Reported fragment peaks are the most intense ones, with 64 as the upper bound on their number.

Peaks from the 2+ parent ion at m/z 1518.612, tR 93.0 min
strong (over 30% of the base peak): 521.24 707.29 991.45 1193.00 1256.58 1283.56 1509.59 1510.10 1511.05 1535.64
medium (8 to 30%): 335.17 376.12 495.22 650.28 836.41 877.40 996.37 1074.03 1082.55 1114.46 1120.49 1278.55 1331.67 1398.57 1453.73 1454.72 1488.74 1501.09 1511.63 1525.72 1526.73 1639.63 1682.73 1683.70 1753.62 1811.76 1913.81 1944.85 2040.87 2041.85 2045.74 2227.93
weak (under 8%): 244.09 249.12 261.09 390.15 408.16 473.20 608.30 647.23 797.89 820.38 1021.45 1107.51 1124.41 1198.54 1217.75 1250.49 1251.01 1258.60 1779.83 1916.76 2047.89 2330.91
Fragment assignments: y3 = 335.17, y5 = 521.24, y6 = 650.28, y7 = 707.29, y8 = 820.38, y9 = 877.40, y11 = 991.45, y12 = 1120.49, y13 = 1283.56, y14 = 1398.57, y15 = 1535.64, y16 = 1682.73, y17 = 1811.76, y20 = 2040.87, y24^2+ = 1193.00, b3 = 408.16, b9 = 996.37, b11 = 1124.41, b17 = 1916.76, b18 = 2045.74, b3-H2O = 390.15, a2 = 249.12, prec-H2O^2+ = 1509.59, prec-NH3^2+ = 1510.10, int(GEG) = 244.09, int(ME) = 261.09, int(MED) = 376.12
Candidate peptides:
#1 EFMEDSAGEGATEFHDYEGGGIGEGEGMK, probability 0.99
Molecular formula: C127H182N32O51S2
Calculated monoisotopic mass: 3035.2073 Da
Protein match: Midasin (MDN1, Q9NU22)
Position in protein: 4659-4687
Precursor neutral mass: 3035.209 Da
Stretches of unproven order: E1-M3, E4-D5, S6-E9, G10-A11, G25-E26, G27-K29

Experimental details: Source species: Homo sapiens. Sample details: strain: K562; treatment: none (nuclear proteome); extract: nuclear extract, FASP digest; method: label-free, SAX fractionation; fraction: SAX pH 3. The protease here was trypsin. Spectra were acquired by HCD fragmentation.